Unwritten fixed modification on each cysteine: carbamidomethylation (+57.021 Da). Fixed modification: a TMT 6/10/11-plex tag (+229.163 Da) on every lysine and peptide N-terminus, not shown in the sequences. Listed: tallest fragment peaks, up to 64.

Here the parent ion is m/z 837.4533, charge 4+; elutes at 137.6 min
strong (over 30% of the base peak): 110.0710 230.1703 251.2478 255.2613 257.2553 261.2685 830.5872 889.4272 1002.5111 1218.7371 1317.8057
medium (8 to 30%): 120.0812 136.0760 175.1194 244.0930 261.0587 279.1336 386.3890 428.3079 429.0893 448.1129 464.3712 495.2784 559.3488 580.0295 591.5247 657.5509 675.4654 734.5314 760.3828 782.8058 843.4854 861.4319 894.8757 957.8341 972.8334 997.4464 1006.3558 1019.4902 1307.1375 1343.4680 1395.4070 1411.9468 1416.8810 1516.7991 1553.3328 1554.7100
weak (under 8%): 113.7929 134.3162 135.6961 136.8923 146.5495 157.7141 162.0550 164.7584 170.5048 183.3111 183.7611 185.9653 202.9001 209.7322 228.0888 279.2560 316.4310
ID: TNWEEIHDQYQGLSVVTDTAPKK
Chance of being right: 90%
Chemical formula: C141[13C]12H239N34[15N]3O46
Calculated mass: 3345.7814 Da
Precursor mass error: +0.8 ppm
Explained intensity: 40%
Bonds covered: 8 of 22
Protein: Enkurin (Enkurin, N0E3X2)
Taxon: Mytilus galloprovincialis
Neutral mass: 3345.784 Da
What each peak is: 830.5872 is y_3, 559.3488 is y_6++, 1218.7371 is y_7, 1317.8057 is y_8, 1416.8810 is y_9, 760.3828 is b_4, 889.4272 is b_5, 1002.5111 is b_6, 861.4319 is a_5, 110.0710 is H immonium, 136.0760 is Y immonium, 230.1703 is cleaved tag

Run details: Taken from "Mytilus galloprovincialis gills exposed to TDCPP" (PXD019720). Organism of origin: Mytilus galloprovincialis. For digestion, trypsin was used. Spectra from LTQ Orbitrap Elite.